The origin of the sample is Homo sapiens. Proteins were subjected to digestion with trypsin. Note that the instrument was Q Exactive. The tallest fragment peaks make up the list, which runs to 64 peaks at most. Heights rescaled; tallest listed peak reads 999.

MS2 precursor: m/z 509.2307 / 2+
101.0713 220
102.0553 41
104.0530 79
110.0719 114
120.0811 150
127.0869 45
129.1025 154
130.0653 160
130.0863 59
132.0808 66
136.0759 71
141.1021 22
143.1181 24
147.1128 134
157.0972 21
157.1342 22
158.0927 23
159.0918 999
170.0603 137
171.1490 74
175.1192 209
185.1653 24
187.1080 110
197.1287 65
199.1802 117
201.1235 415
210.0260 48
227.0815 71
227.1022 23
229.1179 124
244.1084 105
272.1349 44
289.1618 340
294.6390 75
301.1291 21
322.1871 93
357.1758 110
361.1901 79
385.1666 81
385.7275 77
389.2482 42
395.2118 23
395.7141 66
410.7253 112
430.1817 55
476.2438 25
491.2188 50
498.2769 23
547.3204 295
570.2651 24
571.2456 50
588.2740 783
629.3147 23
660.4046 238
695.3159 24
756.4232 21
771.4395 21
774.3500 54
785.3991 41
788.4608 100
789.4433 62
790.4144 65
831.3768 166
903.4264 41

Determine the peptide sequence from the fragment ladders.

Precursor neutral mass is 1016.447 Da (m/z 509.2307, charge state 2+).

y series read C-terminus first; origin at water plus a proton (19.018):
y1 175.1192: +156.1014 = R
y2 289.1618: +114.0426 = N
y4 491.2188: +202.0570 = a gap that could be D + S
y5 588.2740: +97.0552 = P
y6 774.3500: +186.0760 = W
y7 831.3768: +57.0268 = G
Whole peptide (MH+) minus the last y ion: 186.08 = W

Take a proton (1.007) as the start and read the b series from the N-terminus:
b2 244.1084: +243.1011 = a gap that could be D + Q, or E + N, or G + W
b3 430.1817: +186.0733 = W

The steps fix WGWP<202.0570>NR, where a mass stands for residues that they leave open.

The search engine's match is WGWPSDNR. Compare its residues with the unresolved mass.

SD weighs 202.059, for the gap of 202.0570.
Peptide mass: 1016.446 Da (calculated).

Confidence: secure, 99%
Peak assignments: 158.0927 (y1-NH3), 159.0918 (imm W), 175.1192 (y1), 244.1084 (b2), 272.1349 (y2-NH3), 289.1618 (y2), 294.6390 (y5^2), 430.1817 (b3), 491.2188 (y4), 570.2651 (y5-H2O), 571.2456 (y5-NH3), 588.2740 (y5), 774.3500 (y6), 831.3768 (y7)